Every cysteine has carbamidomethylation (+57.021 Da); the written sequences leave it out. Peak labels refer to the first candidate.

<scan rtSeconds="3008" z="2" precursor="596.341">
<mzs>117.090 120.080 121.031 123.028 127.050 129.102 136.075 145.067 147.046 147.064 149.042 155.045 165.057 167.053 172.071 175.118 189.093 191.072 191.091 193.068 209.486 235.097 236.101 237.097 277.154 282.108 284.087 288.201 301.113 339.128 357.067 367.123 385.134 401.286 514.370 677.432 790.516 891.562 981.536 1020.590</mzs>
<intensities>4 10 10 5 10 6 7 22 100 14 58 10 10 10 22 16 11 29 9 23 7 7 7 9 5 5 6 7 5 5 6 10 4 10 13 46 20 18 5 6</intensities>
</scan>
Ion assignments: 175.12 is y1+; 288.20 is y2+; 401.29 is y3+; 514.37 is y4+; 677.43 is y5+; 790.52 is y6+; 891.56 is y7+; 172.07 is b2+; 301.11 is b3+; 155.05 is b2-NH3+; 284.09 is b3-NH3+; 385.13 is b4-NH3+; 136.08 is imm(Y)
Putative peptide: GNETIYLLLR [0.99]
PTMs: none
Chemical formula: C54H90N14O16
Calculated mass: 1190.6659 Da
Explained intensity: 32%
Cleavages seen: 8 of 9
Precursor neutral mass: 1190.667 Da

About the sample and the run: The proteins underwent trypsin digestion. Source instrument: Q Exactive HF-X.